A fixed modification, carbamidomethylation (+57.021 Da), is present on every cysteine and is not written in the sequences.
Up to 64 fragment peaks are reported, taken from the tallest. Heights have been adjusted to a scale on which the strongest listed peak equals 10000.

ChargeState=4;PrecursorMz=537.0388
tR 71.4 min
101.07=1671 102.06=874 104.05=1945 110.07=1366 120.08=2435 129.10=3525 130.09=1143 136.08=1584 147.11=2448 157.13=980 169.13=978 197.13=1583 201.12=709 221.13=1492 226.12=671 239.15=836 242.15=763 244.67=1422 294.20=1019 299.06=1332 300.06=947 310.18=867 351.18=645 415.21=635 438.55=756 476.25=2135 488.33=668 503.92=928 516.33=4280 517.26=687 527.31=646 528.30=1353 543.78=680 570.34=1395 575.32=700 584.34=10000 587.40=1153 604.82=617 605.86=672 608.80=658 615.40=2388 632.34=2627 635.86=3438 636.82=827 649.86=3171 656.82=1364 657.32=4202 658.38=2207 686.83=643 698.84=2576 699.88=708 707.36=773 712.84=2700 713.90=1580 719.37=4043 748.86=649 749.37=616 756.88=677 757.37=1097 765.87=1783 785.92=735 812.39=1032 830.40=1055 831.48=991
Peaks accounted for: 147.11 is y1, 476.25 is y4, 575.32 is y5, 632.34 is y6, 719.37 is y7, 765.87 is y14++, 516.33 is b4, 615.40 is b5, 527.31 is b9++, 584.34 is b10++, 649.86 is b11++, 713.90 is b12++, 785.92 is b14++, 129.10 is y1-H2O, 130.09 is y1-NH3, 351.18 is y7-H2O++, 830.40 is y8-NH3, 415.21 is y8-H2O++, 756.88 is y14-H2O++, 757.37 is y14-NH3++, 239.15 is b2-NH3, 120.08 is b2-NH3++, 488.33 is a4, 587.40 is a5, 169.13 is internal-VP-CO, 197.13 is internal-VP, 101.07 is imm Q, 104.05 is imm M
Plausible peptides:
- VRIFVPARNNMQSGVNNTK: secure, 99%
Modifications: none | Elemental formula: C91H153N31O27S | Explained intensity: 56% | Bond coverage: 10 of 18 | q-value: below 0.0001 | Source protein: NADH dehydrogenase [ubiquinone] iron-sulfur protein 4, mitochondrial (NDUFS4, O43181) | Organism: Homo sapiens | Neutral mass: 2144.126 Da

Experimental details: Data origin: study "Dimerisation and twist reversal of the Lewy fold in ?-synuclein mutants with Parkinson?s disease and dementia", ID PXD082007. In terms of species, the sample is from Homo sapiens. Sample conditions: material: brain; extract: sarkosyl-insoluble fraction; clinical group: Parkinson's disease; method: label-free LC-MS/MS, Q Exactive Plus. Digestion of the proteins employed trypsin. Fragmentation by HCD.